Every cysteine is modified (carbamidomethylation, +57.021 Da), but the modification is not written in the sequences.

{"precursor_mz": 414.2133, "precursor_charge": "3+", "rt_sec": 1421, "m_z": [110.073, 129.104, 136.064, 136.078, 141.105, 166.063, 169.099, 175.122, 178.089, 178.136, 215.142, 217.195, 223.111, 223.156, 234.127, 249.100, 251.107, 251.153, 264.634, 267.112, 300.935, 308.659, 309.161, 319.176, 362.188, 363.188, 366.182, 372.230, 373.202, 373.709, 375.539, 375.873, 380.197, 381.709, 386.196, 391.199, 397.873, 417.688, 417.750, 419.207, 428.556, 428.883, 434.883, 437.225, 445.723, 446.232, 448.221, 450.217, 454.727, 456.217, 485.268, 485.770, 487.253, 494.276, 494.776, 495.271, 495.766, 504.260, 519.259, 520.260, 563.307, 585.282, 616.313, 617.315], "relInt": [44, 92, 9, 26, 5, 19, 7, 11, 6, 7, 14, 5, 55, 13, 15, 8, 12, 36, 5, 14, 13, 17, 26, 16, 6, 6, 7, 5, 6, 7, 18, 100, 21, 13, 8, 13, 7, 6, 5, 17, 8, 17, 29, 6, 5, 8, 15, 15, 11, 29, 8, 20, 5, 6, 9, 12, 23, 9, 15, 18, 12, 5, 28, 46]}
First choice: SYVEHLNHNK [0.90]
Mods: none
Chemical formula: C54H81N17O17
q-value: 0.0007
Precursor neutral mass: 1239.618 Da
Residues whose order the peaks leave open: S1-Y2, H5-K10
Annotated peaks:
m/z 110.073: Imm-H
m/z 136.078: Imm-Y
m/z 223.111: a2
m/z 251.107: b2
m/z 381.709: y6^2
m/z 437.225: y7-18^2
m/z 446.232: y7^2
m/z 487.253: y8-17^2
m/z 495.766: y8^2

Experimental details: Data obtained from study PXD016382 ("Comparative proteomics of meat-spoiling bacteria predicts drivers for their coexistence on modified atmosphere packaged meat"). Sample conditions: material: bacterial cells; medium: meat simulation medium; time: exponential growth phase. Proteins were subjected to digestion with trypsin. The fragmentation method was HCD, and the measurements were made on Q Exactive HF-X.